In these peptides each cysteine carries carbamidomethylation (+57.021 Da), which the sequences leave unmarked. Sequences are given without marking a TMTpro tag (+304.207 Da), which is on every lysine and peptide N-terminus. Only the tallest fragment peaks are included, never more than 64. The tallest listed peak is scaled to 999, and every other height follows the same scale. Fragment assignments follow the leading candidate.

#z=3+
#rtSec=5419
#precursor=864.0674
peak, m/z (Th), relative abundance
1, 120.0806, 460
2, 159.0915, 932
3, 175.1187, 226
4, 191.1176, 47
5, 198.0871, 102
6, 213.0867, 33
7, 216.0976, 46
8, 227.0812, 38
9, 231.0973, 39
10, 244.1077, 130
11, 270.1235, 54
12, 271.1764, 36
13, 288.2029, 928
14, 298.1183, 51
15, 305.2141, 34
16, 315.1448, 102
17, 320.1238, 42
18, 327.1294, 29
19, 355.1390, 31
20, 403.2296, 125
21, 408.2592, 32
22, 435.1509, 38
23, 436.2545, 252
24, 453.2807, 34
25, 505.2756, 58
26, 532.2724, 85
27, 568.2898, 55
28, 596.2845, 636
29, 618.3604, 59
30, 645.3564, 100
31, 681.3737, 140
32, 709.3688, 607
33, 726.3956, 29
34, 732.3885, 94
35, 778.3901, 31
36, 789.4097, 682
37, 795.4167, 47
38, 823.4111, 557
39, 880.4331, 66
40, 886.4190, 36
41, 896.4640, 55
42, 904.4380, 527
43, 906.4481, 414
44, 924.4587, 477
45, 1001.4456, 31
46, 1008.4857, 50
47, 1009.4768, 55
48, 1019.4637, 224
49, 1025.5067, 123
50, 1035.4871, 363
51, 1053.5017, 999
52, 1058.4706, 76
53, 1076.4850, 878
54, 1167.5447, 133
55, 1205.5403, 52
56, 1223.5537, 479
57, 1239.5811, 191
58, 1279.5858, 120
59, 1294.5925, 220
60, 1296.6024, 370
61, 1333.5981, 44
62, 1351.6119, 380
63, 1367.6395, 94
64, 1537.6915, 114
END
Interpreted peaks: [(120.0806, "imm. F"), (159.0915, "imm. W"), (175.1187, "y1"), (198.0871, "internal NT-18"), (213.0867, "internal TE-18"), (216.0976, "internal NT"), (231.0973, "internal TE"), (244.1077, "internal WG"), (271.1764, "y2-17"), (288.2029, "y2"), (305.2141, "intact tag"), (315.1448, "internal WGA"), (320.1238, "internal FGD"), (403.2296, "y3"), (408.2592, "a1"), (435.1509, "internal FGDD"), (436.2545, "b1"), (532.2724, "y4"), (568.2898, "a2"), (596.2845, "b2"), (645.3564, "y5"), (681.3737, "a3"), (709.3688, "b3"), (732.3885, "y6"), (789.4097, "y7"), (795.4167, "a4"), (823.4111, "b4"), (886.4190, "y8-18"), (896.4640, "a5"), (904.4380, "y8"), (906.4481, "b5-18"), (924.4587, "b5"), (1001.4456, "y9-18"), (1019.4637, "y9"), (1025.5067, "a6"), (1035.4871, "b6-18"), (1053.5017, "b6"), (1058.4706, "y10-18"), (1076.4850, "y10"), (1205.5403, "y11-18"), (1223.5537, "y11"), (1239.5811, "b7"), (1279.5858, "b8-17"), (1294.5925, "y12"), (1296.6024, "b8"), (1333.5981, "y13-18"), (1351.6119, "y13"), (1367.6395, "b9"), (1537.6915, "y14")]
Best candidate: MCINTEWGAFGDDGSLEDIR 99%
Monoisotopic mass: 2589.1800 Da; Cleavages seen: 19 of 19; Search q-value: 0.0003; Protein: Hexokinase-1 (Hk1, P05708); Residues: 255-274; Protein's organism: Rattus norvegicus; Residues the ladder does not order: none

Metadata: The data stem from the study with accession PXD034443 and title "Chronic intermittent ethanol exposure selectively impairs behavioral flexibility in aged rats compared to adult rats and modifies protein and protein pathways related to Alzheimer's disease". Sample organism: Rattus norvegicus. The sample: material: hippocampus; time: young adult (8 weeks old at start); tmt mix: ethanol gavage and water gavage rats; fraction: 20. Enzyme used for proteolysis: trypsin. Instrument: Q Exactive HF.